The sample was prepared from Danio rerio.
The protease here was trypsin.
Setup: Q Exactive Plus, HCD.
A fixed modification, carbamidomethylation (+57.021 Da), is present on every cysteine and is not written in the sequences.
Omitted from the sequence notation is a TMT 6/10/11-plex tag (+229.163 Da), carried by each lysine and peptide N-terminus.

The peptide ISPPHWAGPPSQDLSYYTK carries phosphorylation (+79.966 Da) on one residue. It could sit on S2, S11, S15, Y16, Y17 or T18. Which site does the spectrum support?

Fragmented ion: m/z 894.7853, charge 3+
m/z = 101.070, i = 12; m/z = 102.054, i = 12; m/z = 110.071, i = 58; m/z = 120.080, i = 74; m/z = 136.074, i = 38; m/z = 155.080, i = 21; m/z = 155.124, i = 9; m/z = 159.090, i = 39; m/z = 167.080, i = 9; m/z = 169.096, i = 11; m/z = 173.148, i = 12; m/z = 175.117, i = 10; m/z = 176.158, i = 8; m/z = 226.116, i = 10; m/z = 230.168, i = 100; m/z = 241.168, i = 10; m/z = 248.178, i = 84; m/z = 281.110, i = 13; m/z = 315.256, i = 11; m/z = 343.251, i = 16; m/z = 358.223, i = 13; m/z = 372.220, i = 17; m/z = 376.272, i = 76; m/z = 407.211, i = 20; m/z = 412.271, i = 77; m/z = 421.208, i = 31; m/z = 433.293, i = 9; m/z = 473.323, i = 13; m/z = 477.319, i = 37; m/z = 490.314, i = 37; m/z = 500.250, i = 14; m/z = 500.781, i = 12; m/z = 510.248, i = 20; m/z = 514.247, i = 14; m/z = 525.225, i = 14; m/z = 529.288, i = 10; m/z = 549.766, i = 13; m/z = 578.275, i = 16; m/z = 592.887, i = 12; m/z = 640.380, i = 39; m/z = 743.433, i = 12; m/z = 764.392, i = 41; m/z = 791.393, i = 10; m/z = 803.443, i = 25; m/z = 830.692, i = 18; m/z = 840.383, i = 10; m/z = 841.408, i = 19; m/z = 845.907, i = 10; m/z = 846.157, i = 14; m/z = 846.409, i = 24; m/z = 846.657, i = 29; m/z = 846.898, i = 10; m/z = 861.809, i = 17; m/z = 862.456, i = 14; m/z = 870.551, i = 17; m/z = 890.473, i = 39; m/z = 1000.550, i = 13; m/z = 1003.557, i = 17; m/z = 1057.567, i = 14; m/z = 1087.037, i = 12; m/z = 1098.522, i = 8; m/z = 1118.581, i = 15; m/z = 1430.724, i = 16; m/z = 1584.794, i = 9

There is a fit between b5^2 at 421.208, b2 at 510.248 and y11^2 at 764.392 and S2, and none between b5^2 at 421.208, b2 at 510.248 and y11^2 at 764.392 and S11. Agreement with b5^2 at 421.208, y11^2 at 764.392 and y5 at 890.473 is found for S2 but not for S15. The signal assigned to b5^2 at 421.208, y11^2 at 764.392 and y5 at 890.473 is compatible with S2 and not with Y16. The peptide is IS(ph)PPHWAGPPSQDLSYYTK; the site is S2.

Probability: 99%
Assignments: {"immonium Q": 101.07, "immonium H": 110.07, "immonium Y": 136.07, "int. GP": 155.08, "immonium W": 159.09, "int. AGP": 226.12, "tag ion": 230.17, "a1": 315.26, "b1": 343.25, "b5-H3PO4^2": 372.22, "y1": 376.27, "b2-H3PO4": 412.27, "b5^2": 421.21, "y2": 477.32, "b7-H3PO4^2": 500.78, "b2": 510.25, "b6^2": 514.25, "int. PPSQD": 525.23, "b8-H3PO4^2": 529.29, "b7^2": 549.77, "b8^2": 578.28, "y3": 640.38, "b5-H3PO4": 743.43, "y11^2": 764.39, "b13-H3PO4^2": 791.39, "y4": 803.44, "b13^2": 840.38, "b5": 841.41, "y5": 890.47, "b7-H3PO4": 1000.55, "y6": 1003.56, "b8-H3PO4": 1057.57, "y17^2": 1087.04, "b7": 1098.52, "y7": 1118.58, "y10": 1430.72, "y12": 1584.79}